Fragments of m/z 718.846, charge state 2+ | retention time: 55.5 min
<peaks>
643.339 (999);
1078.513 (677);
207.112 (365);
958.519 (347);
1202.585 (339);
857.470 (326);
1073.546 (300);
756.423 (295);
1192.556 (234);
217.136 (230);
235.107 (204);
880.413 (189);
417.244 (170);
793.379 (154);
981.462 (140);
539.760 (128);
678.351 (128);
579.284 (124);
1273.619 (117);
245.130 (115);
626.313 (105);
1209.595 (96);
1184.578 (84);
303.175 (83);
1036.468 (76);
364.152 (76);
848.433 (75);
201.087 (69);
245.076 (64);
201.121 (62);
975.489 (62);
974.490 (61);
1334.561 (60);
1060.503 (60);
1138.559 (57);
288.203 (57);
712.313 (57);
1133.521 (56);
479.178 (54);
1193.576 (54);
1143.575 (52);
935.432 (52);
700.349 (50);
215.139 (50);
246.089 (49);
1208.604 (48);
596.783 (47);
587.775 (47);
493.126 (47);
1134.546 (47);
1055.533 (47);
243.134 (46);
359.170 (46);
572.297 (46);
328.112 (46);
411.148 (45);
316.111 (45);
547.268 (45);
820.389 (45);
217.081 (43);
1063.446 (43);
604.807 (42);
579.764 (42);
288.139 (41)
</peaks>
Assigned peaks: a2 (217.136), b2 (245.130), y2 (303.175), b3 (359.170), y9++ (539.760), y4 (579.284), y10-H2O++ (587.775), y10++ (596.783), y5 (678.351), y6 (793.379), y7 (880.413), y8 (981.462), y9-H2O (1060.503), y9 (1078.513), y10 (1192.556)
Leading candidate: IMNPTSDVFEQR
Match probability: 0.99
Modified residues: none
Intensity explained: 30%
Measured neutral mass: 1435.677 Da

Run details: Recorded for this sample: organism: enrichment culture dominated by Candidatus Alkanivorans nitratireducens; material: enrichment culture cells; treatment: butane and nitrate; time: Phase 2 (nitrite reduction after nitrate depletion); setting: anaerobic bioreactor. The peptides come from proteins digested with trypsin. Instrument: Q Exactive, HCD.